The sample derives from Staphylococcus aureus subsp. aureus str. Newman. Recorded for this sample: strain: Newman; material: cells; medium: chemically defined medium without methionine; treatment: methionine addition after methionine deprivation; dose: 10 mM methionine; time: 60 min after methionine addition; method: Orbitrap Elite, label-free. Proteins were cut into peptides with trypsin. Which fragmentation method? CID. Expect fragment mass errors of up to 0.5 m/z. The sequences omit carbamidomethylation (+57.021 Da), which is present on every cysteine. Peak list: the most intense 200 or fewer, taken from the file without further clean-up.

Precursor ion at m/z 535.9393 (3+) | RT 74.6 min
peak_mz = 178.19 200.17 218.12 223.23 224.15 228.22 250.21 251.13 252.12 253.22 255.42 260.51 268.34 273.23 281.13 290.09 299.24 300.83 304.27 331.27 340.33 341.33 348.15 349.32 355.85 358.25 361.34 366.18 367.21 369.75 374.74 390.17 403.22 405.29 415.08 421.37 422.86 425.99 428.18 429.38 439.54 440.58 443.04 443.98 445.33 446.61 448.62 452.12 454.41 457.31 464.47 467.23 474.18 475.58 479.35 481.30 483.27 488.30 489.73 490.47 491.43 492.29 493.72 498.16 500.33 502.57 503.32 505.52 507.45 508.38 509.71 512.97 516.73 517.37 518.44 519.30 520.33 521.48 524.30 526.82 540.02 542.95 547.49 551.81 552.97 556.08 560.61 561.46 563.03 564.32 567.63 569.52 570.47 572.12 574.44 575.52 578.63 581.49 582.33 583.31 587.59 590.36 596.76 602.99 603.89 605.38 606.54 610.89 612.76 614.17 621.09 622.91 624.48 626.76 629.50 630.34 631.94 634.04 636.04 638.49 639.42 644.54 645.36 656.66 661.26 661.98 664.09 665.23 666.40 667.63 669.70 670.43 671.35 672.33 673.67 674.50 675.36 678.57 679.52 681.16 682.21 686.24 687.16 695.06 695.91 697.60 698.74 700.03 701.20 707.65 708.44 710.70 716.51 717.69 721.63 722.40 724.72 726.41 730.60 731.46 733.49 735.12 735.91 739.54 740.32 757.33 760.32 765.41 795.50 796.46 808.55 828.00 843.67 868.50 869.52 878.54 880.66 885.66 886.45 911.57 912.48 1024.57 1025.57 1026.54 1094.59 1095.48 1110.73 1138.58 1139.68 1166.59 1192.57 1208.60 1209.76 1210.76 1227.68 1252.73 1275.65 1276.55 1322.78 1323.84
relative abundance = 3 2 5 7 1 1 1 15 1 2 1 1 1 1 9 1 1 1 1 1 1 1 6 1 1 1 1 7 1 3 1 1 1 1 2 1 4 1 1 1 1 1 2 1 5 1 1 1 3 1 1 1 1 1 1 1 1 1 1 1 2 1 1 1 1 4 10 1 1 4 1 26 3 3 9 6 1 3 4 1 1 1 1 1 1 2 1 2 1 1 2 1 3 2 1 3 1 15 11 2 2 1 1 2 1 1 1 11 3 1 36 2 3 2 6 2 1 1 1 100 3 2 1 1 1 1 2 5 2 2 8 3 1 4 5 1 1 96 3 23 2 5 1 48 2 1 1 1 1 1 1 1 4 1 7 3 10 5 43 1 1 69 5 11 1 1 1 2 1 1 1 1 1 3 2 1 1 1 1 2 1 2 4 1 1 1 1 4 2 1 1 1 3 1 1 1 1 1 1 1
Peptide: HLDTDRFFENIAK
Chance of being right: 0.99
Alternatives: none close
PTMs: none
Calculated mass: 1604.7947 Da
Share of listed intensity explained: 56%
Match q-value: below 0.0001
Protein match: 5-methyltetrahydrofolate-homocysteine methyltransferase (metH, A0A0H3KAS5)
Protein positions: 332-344
Observed mass: 1604.796 Da
Residues whose order the peaks leave open: none
Annotated peaks:
ion	m/z
y2	218.12
b2	251.13
b3-H2O	348.15
b3	366.18
b3 isotope	367.21
b6(2+)	369.75
y4	445.33
y8(2+)	512.97
b8(2+)	516.73
y9(2+)	570.47
b9(2+)	581.49
y10(2+)	621.09
b10(2+)	638.49
y11(2+)	678.57
b11(2+)	695.06
b12(2+)	730.60
y12(2+)	735.12
y7	868.50
y7 isotope	869.52
y8	1024.57